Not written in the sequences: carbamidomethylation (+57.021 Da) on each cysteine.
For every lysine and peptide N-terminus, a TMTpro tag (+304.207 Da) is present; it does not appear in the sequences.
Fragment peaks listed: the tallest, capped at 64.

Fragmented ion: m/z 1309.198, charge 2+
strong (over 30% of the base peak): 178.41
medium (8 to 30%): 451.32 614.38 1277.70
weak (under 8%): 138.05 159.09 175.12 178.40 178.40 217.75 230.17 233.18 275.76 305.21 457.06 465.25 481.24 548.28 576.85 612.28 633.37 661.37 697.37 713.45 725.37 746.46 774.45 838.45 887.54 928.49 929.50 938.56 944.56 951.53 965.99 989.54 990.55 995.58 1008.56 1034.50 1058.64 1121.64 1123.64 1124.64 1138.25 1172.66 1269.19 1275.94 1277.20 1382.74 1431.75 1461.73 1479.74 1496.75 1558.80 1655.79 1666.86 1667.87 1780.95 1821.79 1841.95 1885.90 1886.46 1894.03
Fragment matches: 451.32 (y1 +K), 614.38 (y2 +Y), 713.45 (y3 +V), 938.56 (y5 +PQ), 995.58 (y6 +G), 1123.64 (y7 +Q), 1496.75 (y10 +DEE), 1666.86 (y12 +GI), 465.25 (b1 +C), 612.28 (b2 +M[Oxidation]), 725.37 (b3 +I), 838.45 (b4 +L), 951.53 (b5 +I), 1008.56 (b6 +G), 1121.64 (b7 +I), 1479.74 (y10-17), 548.28 (b2-64), 661.37 (b3-64), 774.45 (b4-64), 887.54 (b5-64), 944.56 (b6-64), 990.55 (b6-18), 1172.66 (b8-64), 697.37 (a3), 1277.20 (p-64^2), 305.21 (whole tag), 1124.64 (y7 iso1), 1667.87 (y12 iso1)
Possible peptides:
  CM[Oxidation]ILIGIDEEQGPQVYK 99%
Mods: oxidation on M2; Formula: C103[13C]14H191N23[15N]4O35S2; Explained intensity: 40%; Backbone bonds with an ion: 13 of 16; Protein: Proteasome subunit alpha type-6 (PSMA6, P60900); Location: 137-153; Precursor neutral mass: 2616.381 Da; Order taken from the database: D8-E10, P13-Q14

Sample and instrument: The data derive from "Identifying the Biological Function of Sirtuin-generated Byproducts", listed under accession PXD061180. The sample was taken from Homo sapiens. Recorded for this sample: strain: HCT116; material: cell lysate; extract: soluble fraction after 48-58 °C heat gradient; multiplexed treatments: water control, O-acetyl-ADP-ribose, ADP-ribose, nicotinamide, NAD, AMP (1 mM each). Digestion of the proteins employed trypsin. The instrument in this experiment was Orbitrap Fusion Lumos; ions were fragmented by HCD.